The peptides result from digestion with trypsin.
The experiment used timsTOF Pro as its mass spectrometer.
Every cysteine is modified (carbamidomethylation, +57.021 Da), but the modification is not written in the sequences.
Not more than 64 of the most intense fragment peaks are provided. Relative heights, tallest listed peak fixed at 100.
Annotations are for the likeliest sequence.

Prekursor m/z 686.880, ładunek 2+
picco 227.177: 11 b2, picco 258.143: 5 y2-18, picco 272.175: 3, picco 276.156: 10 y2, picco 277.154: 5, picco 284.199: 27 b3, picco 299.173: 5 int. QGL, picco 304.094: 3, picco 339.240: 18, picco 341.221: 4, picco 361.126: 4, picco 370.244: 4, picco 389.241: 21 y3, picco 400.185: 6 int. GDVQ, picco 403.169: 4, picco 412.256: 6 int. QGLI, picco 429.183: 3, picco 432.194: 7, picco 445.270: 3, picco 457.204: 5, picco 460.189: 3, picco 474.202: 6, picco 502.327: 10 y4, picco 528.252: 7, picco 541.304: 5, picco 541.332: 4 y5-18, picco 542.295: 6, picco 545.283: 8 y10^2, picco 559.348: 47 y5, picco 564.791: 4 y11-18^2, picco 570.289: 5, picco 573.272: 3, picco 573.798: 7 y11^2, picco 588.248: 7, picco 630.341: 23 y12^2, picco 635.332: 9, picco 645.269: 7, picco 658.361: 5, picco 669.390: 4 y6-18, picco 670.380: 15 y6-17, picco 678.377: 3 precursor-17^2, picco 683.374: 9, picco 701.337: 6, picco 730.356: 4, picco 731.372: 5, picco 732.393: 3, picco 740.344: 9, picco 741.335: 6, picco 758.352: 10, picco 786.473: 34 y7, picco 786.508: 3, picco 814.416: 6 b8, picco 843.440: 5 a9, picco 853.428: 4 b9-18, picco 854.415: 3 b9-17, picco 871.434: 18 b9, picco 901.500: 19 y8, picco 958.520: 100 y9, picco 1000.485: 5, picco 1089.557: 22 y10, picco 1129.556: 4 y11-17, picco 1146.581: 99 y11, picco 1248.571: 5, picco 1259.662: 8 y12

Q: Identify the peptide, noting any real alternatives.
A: LLGMGDVQGLIEK
Confidence in the match: 99%

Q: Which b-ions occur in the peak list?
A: b2, b3, b8 and b9.

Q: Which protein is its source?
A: Signal recognition particle 54 kDa protein (EDS130_LOCUS18280, A0A814REX9, Adineta ricciae), residues 294 to 306; number of other genes with the same peptide: 5.

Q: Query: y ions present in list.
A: y2, y3, y4, y5, y7, y8, y9, y10, y11 and y12.